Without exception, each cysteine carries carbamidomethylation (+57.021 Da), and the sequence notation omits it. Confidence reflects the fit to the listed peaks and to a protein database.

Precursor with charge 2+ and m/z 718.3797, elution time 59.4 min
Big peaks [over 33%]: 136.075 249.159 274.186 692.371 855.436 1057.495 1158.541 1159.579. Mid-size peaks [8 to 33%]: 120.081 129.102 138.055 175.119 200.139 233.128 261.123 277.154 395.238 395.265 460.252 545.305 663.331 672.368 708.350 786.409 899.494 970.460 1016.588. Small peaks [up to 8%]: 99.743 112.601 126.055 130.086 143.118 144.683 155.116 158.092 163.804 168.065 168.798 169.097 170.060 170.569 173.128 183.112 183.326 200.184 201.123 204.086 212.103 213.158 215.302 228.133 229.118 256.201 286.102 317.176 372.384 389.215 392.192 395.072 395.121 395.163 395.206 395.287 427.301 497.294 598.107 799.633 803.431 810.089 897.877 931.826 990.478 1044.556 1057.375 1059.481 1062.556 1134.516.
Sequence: YLPYLNPETGLR
Est. probability: 0.99
PTMs: none
Elemental formula: C67H102N16O19
Calculated monoisotopic mass: 1434.7507 Da
Error: -4.1 ppm
Cleavages seen: 6 of 11
Neutral mass: 1434.745 Da
Residues whose order the peaks leave open: Y1-L2, P7-L11
Peak labels: {"136.075": "immonium Y", "158.092": "y1-NH3+", "175.119": "y1+", "249.159": "a2+", "277.154": "b2+", "672.368": "y6+", "786.409": "y7+", "899.494": "y8+", "1062.556": "y9+"}
Likely co-fragmented peptide: LYTSDYFGVDVR [z=2] - y2+ 274.186, y3+ 389.215, y5+ 545.305, y6+ 692.371, y7+ 855.436, y8+ 970.460, y9+ 1057.495, y10+ 1158.541

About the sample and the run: The sample derives from Schistosoma mansoni. Sample conditions: material: esophageal fragment of adult worm; time: adult, 45 days after mouse infection. The digesting enzyme was trypsin. MS instrument: Q Exactive HF.